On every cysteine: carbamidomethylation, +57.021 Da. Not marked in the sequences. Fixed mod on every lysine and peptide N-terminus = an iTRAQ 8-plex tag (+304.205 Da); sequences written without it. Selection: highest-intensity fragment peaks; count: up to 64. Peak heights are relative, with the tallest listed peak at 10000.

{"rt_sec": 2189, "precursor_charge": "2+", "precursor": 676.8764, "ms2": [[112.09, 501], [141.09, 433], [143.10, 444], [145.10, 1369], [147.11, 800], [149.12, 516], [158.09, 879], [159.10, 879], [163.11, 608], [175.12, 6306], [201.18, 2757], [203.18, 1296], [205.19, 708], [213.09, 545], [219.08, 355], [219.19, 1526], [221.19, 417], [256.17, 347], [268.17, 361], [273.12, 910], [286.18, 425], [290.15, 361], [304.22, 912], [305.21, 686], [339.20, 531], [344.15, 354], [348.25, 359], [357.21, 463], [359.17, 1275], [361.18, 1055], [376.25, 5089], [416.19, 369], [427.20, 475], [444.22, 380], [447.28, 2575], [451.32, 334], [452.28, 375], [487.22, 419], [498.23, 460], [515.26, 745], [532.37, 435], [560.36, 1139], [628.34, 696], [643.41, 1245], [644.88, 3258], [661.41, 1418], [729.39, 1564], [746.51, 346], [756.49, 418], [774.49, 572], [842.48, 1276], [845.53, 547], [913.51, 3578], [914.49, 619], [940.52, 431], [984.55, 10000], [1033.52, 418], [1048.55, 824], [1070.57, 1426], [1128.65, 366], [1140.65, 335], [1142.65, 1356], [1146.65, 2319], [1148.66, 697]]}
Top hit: AALTLAM[Oxidation]ADR (confident, 99%)
PTMs: oxidation on M7; Calculated monoisotopic mass: 1351.7436 Da; Mass error: -4.0 ppm; Share of listed intensity explained: 43%; Cleavages seen: 9 of 9; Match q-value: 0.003; Precursor neutral mass: 1351.738 Da; Order not fixed by the main ion series: none
Assigned peaks:
112.09  immonium R-NH3
158.09  y1-NH3+
175.12  y1+
273.12  y2-NH3+
290.15  y2+
305.21  tag ion
344.15  y3-NH3+
348.25  a1+
361.18  y3+
376.25  b1+
444.22  y4-CH4SO+
447.28  b2+
532.37  a3+
560.36  b3+
643.41  b4-H2O+
644.88  parent-CH4SO++
661.41  b4+
746.51  a5+
756.49  b5-H2O+
774.49  b5+
845.53  b6+
913.51  y9-CH4SO+

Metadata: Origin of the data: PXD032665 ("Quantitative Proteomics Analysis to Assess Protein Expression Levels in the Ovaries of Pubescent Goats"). Organism of origin: Capra hircus. Sample details: strain: Anhui white goat; material: ovary; itraq mix: prepubertal and pubertal ovaries. Proteins were cut into peptides with trypsin. MS/MS acquired on Q Exactive HF.